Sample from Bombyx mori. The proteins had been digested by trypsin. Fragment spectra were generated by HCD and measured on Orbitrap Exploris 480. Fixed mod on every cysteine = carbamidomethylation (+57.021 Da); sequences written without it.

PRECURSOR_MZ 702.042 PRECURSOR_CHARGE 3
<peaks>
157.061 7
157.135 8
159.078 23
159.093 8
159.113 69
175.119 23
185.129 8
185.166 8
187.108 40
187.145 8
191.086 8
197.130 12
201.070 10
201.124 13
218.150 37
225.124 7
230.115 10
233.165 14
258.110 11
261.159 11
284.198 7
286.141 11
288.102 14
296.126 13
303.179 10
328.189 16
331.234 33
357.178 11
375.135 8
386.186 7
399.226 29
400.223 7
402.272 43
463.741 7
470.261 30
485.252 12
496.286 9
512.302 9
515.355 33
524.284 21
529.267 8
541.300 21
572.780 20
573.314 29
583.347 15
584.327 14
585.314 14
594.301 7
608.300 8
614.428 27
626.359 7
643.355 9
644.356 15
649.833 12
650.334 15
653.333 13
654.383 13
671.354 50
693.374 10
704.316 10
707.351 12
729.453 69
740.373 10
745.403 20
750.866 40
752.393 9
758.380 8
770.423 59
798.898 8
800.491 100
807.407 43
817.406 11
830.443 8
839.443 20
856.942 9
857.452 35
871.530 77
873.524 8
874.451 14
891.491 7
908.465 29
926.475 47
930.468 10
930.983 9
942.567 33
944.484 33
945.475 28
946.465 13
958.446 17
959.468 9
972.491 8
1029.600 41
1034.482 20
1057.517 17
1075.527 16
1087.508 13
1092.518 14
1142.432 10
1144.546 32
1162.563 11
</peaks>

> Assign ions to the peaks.
218.150	y2 +AK
331.234	y3 +L
402.272	y4 +A
515.355	y5 +L
614.428	y6 +V
729.453	y7 +D
800.491	y8 +A
871.530	y9 +A
942.567	y10 +A
1029.600	y11 +S
187.108	b2 +SV
524.284	b5 +VTH
671.354	b6 +F
770.423	b7 +V
857.452	b8 +S
944.484	b9 +S
1075.527	b10 +M
1162.563	b11 +S
201.124	y2-NH3
839.443	b8-H2O
926.475	b9-H2O
463.741	b9-H2O^2+
1057.517	b10-H2O
529.267	b10-H2O^2+
1144.546	b11-H2O
572.780	b11-H2O^2+
608.300	b12-H2O^2+
159.113	a2
496.286	a5
643.355	a6
157.135	int(LA-CO)
159.078	int(SA)
185.129	int(LA)
230.115	int(SAA)
258.110	int(AAD)
284.198	int(VLA)
286.141	int(ADV)
328.189	int(DVL)
357.178	int(AADV)
386.186	int(THF)
399.226	int(ADVL)
485.252	int(VTHF)

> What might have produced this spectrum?
SVVTHFVSSMSAAADVLALAK (99%)

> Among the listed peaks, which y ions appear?
y2, y3, y4, y5, y6, y7, y8, y9, y10 and y11.

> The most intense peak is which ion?
The peak at m/z 800.491 belongs to y8, i.e. the last 8 residues (ADVLALAK), charge 1+.

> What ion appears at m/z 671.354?
The peak at m/z 671.354 comes from b6, that is, the first 6 residues (SVVTHF), charge 1+.

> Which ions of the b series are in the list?
b2, b5, b6, b7, b8, b9, b10 and b11.